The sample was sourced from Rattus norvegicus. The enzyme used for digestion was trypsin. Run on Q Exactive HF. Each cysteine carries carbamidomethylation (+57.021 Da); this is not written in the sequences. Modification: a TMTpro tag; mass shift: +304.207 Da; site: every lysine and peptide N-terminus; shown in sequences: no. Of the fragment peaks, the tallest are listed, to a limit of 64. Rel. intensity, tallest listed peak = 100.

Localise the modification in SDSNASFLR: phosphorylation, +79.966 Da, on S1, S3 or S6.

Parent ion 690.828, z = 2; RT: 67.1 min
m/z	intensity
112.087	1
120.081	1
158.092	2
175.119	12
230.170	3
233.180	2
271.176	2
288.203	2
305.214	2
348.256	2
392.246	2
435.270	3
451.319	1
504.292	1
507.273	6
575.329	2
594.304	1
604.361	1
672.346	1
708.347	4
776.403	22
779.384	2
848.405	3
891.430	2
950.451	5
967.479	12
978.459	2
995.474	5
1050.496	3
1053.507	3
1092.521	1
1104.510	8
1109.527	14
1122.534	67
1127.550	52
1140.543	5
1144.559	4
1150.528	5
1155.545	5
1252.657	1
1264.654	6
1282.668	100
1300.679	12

Judged by b3 at 594.304, b4 at 708.347 and b5 at 779.384, the fit is to S6 and not to S3. Evidence: b1 at 392.246, b2 at 507.273 and b4 at 708.347. Fits S6. Does not fit S1. Localized to S6: SDSNAS[+79.9663]FLR.

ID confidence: 99%
Labelled peaks:
* 175.12 = y1
* 288.20 = y2
* 435.27 = y3
* 392.25 = b1
* 507.27 = b2
* 594.30 = b3
* 708.35 = b4
* 779.38 = b5
* 158.09 = y1-NH3
* 271.18 = y2-NH3
* 504.29 = y4-H3PO4
* 575.33 = y5-H3PO4
* 776.40 = y7-H3PO4
* 891.43 = y8-H3PO4
* 848.41 = b6-H3PO4
* 995.47 = b7-H3PO4
* 112.09 = imm(R-NH3)
* 120.08 = imm(F)
* 305.21 = whole tag